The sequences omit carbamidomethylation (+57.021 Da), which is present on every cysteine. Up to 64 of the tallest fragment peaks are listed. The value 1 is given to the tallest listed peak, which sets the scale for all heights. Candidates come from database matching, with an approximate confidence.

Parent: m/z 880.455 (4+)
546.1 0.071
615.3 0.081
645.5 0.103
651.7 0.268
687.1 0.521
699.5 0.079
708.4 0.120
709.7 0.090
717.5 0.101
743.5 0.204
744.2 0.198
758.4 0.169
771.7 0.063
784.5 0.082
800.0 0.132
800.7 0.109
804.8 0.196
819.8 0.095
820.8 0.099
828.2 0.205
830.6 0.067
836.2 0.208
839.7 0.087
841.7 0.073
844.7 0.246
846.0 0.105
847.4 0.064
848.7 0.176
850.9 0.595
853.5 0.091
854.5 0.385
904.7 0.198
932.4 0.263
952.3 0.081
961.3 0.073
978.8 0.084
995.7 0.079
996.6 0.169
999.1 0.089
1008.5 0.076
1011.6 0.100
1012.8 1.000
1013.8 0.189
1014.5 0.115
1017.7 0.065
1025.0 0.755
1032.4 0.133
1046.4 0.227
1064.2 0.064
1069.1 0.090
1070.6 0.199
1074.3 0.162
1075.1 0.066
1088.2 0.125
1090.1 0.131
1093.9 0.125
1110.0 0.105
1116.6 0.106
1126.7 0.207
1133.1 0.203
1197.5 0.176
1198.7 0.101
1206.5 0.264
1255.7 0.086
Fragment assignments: y12++ = 687.1; b8+ = 699.5; y13++ = 743.5; y15++ = 850.9; b19++ = 961.3; b11-H2O+ = 995.7; b20-H2O++ = 1008.5; b20++ = 1017.7; y18++ = 1025.0; b21++ = 1074.3; b12+ = 1126.7; b13+ = 1255.7
Proposed sequence: AAVAASDLNSLLESEGQYTLLAPTNEAFEKIPR, 90%
Backbone bonds with an ion: 8 of 32
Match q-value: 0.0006

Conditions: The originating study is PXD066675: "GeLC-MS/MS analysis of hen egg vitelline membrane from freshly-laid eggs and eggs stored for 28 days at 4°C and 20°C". The sample was sourced from Gallus gallus. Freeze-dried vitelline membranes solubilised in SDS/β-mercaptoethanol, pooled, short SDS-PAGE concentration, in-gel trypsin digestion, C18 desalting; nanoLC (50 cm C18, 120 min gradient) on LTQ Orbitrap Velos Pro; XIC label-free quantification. Recorded for this sample: strain: Lohmann Tradition laying hens; material: egg vitelline membrane; time: 28 days storage; treatment: storage at 4 °C. Proteins were subjected to digestion with trypsin. For these measurements the instrument was LTQ Orbitrap Velos. Fragment masses are of low resolution, good to about 0.5 m/z.